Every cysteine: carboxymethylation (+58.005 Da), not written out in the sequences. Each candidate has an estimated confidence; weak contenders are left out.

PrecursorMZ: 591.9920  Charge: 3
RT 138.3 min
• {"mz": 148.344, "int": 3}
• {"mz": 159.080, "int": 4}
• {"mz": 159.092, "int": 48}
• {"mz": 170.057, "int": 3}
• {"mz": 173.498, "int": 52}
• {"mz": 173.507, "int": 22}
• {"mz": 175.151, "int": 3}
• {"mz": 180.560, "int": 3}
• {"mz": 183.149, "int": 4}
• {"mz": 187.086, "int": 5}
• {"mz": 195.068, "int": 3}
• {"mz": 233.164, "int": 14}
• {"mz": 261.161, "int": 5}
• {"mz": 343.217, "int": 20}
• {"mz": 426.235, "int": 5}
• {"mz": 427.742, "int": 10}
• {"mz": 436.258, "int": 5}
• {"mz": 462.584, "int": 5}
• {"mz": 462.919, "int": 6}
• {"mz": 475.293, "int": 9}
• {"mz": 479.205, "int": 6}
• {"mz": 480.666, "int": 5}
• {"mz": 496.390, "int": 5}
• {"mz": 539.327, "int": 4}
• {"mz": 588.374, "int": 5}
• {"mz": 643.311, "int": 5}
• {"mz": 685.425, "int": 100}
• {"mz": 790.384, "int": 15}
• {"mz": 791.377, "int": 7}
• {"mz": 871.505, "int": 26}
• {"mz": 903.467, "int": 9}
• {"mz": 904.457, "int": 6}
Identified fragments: y(4)+ at 475.293, y(5)+ at 588.374, y(6)+ at 685.425, y(6)++ at 343.217, y(7)+ at 871.505, y(7)++ at 436.258, b(2)+ at 261.161, b(7)+ at 790.384, b(8)+ at 903.467, y(7)-NH3++ at 427.742, a(2)+ at 233.164, PINT internal at 426.235, imm. W at 159.092
Best hit: FICPLTGLWPINTLK
Estimated probability: 90%
Calculated mass: 1772.9535 Da
Precursor mass error: +0.4 ppm
Intensity explained: 64%
Bonds covered: 6 of 14
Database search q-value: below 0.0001
Measured neutral mass: 1772.954 Da
Order taken from the database: F1-I2, C3-G7, N12-K15

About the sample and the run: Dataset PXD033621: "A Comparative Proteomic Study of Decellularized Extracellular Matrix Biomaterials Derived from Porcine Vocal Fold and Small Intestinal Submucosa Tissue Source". Sample species: Sus scrofa. Experimental condition: material: vocal fold; treatment: native (not decellularized). The enzyme used for digestion was trypsin. MS instrument: Orbitrap Fusion.